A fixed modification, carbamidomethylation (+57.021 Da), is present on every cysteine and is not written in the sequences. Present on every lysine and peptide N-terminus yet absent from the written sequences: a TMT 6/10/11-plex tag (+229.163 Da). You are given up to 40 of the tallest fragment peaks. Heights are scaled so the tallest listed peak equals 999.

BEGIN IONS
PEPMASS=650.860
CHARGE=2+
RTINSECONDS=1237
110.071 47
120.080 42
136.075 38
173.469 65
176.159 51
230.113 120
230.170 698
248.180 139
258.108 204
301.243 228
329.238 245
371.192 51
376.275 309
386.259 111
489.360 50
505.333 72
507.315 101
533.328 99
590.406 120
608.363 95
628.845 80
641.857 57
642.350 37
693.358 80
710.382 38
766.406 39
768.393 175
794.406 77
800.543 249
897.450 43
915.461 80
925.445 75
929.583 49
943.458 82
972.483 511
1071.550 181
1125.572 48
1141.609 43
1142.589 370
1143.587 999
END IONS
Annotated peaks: {"376.275": "y(1)", "507.315": "y(2)", "608.363": "y(3)", "768.393": "y(4)", "915.461": "y(5)", "972.483": "y(6)", "329.238": "b(1)", "386.259": "b(2)", "533.328": "b(3)", "693.358": "b(4)", "794.406": "b(5)", "925.445": "b(6)", "897.450": "y(5)-H2O", "301.243": "a(1)", "505.333": "a(3)", "766.406": "a(5)", "641.857": "precursor-H2O^2", "642.350": "precursor-NH3^2", "120.080": "imm(F)", "230.170": "tag ion"}
Shortlist:
1. VGFCTMK (near certain)
Mods: only the fixed ones
Calculated monoisotopic mass: 1299.7085 Da
Cleavages seen: 6 of 6
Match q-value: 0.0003
Protein: Reductase-like protein (CTHT_0041900, G0SAD6)
Protein positions: 194-200
Taxon: Chaetomium thermophilum
Stretches of unproven order: none

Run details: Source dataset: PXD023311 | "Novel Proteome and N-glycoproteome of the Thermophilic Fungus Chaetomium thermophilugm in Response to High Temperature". Organism: Thermochaetoides thermophila. Conditions of this sample: strain: CGMCC 3.17990; material: mycelium; medium: CCM medium; time: 3 days growth; temperature: 30, 50 and 55 °C mixed in one TMT set; fraction: 7. Protein digestion was performed with trypsin. Mass spectrometer Q Exactive Plus, fragmentation HCD.